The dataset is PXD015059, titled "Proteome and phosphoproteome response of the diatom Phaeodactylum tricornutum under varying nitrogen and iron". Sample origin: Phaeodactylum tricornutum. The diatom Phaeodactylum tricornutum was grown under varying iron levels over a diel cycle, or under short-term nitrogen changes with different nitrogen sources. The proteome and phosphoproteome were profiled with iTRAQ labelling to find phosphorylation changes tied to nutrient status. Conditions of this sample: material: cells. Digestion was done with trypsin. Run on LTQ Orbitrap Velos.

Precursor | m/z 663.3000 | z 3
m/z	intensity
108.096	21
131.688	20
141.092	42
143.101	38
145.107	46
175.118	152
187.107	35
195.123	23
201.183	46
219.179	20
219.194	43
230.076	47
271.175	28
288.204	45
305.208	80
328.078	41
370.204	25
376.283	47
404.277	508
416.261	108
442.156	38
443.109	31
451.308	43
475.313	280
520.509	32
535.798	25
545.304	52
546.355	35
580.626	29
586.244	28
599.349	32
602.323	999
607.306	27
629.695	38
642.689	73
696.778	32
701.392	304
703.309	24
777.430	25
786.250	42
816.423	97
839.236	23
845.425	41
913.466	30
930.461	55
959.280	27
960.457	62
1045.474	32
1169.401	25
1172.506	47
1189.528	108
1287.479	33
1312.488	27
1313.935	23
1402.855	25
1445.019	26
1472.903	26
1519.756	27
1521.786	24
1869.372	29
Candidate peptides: {"[iTRAQ8plex]-VAAS[Phospho]DDDNDVGEQIR": "99%"}
Monoisotopic mass: 1986.8838 Da; Error: -2.9 ppm; Protein match: Ribosome biogenesis protein WDR12 homolog (PTTT1_LOCUS27448, A0A8J9TP26); Location: 13-27; Protein's organism: Phaeodactylum tricornutum; Precursor neutral mass: 1986.878 Da; Order not fixed by the main ion series: S4-D6
Assignments:
108.096	21	n/a
131.688	20	n/a
141.092	42	n/a
143.101	38	n/a
145.107	46	n/a
175.118	152	y1
187.107	35	n/a
195.123	23	n/a
201.183	46	n/a
219.179	20	n/a
219.194	43	n/a
230.076	47	DN internal
271.175	28	y2-NH3
288.204	45	y2
305.208	80	n/a
328.078	41	n/a
370.204	25	n/a
376.283	47	a1
404.277	508	b1
416.261	108	y3
442.156	38	n/a
443.109	31	n/a
451.308	43	n/a
475.313	280	b2
520.509	32	n/a
535.798	25	n/a
545.304	52	y4
546.355	35	b3
580.626	29	n/a
586.244	28	n/a
599.349	32	n/a
602.323	999	y5
607.306	27	n/a
629.695	38	n/a
642.689	73	n/a
696.778	32	n/a
701.392	304	y6
703.309	24	n/a
777.430	25	n/a
786.250	42	n/a
816.423	97	y7
839.236	23	n/a
845.425	41	b6-H3PO4
913.466	30	n/a
930.461	55	y8
959.280	27	n/a
960.457	62	b7-H3PO4
1045.474	32	y9
1169.401	25	n/a
1172.506	47	n/a
1189.528	108	b9-H3PO4
1287.479	33	b9
1312.488	27	n/a
1313.935	23	n/a
1402.855	25	n/a
1445.019	26	n/a
1472.903	26	n/a
1519.756	27	n/a
1521.786	24	n/a
1869.372	29	n/a